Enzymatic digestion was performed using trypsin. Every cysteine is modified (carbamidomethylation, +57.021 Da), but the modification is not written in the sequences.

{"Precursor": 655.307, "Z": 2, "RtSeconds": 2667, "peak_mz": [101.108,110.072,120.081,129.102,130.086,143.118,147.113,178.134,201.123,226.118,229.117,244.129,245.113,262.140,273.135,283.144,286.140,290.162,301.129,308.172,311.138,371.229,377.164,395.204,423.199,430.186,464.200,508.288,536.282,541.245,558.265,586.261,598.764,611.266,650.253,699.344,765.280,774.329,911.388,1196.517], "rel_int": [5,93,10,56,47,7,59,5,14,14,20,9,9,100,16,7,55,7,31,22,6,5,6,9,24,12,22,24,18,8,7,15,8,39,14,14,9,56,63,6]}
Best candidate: IDGLHYFSDDK [0.99]
Molecular formula: C59H84N14O20
Intensity explained: 89%
Backbone bonds with an ion: 10 of 10
Neutral mass: 1308.599 Da
Residues the ladder does not order: none
Explained peaks: {"imm(K)": 101.108, "imm(H)": 110.072, "imm(F)": 120.081, "y1-H2O": 129.102, "y1-NH3": 130.086, "y1": 147.113, "a2": 201.123, "b2": 229.117, "y2-H2O": 244.129, "y2-NH3": 245.113, "y2": 262.140, "internal HY-CO": 273.135, "internal YF-CO": 283.144, "b3": 286.140, "internal HY": 301.129, "internal GLH": 308.172, "internal YF": 311.138, "y3": 377.164, "internal DGLH": 423.199, "y4": 464.200, "a5": 508.288, "b5": 536.282, "y9^2": 541.245, "y10^2": 598.764, "y5": 611.266, "b6": 699.344, "y6": 774.329, "y7": 911.388, "y10": 1196.517}